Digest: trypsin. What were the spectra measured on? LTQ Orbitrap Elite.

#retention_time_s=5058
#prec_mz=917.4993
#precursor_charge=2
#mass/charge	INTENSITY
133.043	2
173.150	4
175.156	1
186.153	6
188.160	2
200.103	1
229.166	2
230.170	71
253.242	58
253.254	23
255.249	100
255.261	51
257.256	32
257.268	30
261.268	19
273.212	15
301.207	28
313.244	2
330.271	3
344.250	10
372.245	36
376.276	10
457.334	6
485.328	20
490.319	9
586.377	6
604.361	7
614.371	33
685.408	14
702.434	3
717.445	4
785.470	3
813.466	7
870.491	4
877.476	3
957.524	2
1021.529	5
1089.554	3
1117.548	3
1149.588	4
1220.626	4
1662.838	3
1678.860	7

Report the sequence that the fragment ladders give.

The precursor ion at m/z 917.4993 carries charge 2+, so its neutral mass is 1832.984 Da.

Beginning at water plus a proton (19.018), read the y ions from the C-terminus:
y1 376.276: +357.258 = K(+229.16)
y2 490.319: +114.043 = N
y3 604.361: +114.042 = N
y4 717.445: +113.084 = L/I
y5 877.476: +160.031 = C(+57.02)
y7 1021.529: +144.053 = a gap, perhaps G + S
y8 1149.588: +128.059 = Q
y9 1220.626: +71.038 = A
Last y -> MH+ (whole peptide): 613.37 = residues not identified by this step

Here is the b series, read from the N-terminus and starting from a proton (1.007):
b1 301.207: +300.200 = A with the terminal +229.16
b2 372.245: +71.038 = A
b3 485.328: +113.083 = L/I
b4 614.371: +129.043 = E
b5 685.408: +71.037 = A
b6 813.466: +128.058 = Q
b7 870.491: +57.025 = G
b8 957.524: +87.033 = S
b9 1117.548: +160.024 = C(+57.02)

We match the spectrum to [TMT6plex]-AALEAQGSC[Carbamidomethyl]LNNK[TMT6plex], calculated mass 1832.982 Da. Note that the steps do not separate L from I.

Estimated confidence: almost certain, 99%
Peak assignments: Imm-C(cam) = 133.04 | cleaved tag = 230.17 | a1 = 273.21 | b1 = 301.21 | a2 = 344.25 | b2 = 372.25 | y1 = 376.28 | a3 = 457.33 | b3 = 485.33 | y2 = 490.32 | a4 = 586.38 | y3 = 604.36 | b4 = 614.37 | b5 = 685.41 | y4 = 717.45 | a6 = 785.47 | b6 = 813.47 | b7 = 870.49 | y5 = 877.48 | b8 = 957.52 | y7 = 1021.53 | a9 = 1089.55 | b9 = 1117.55 | y8 = 1149.59 | y9 = 1220.63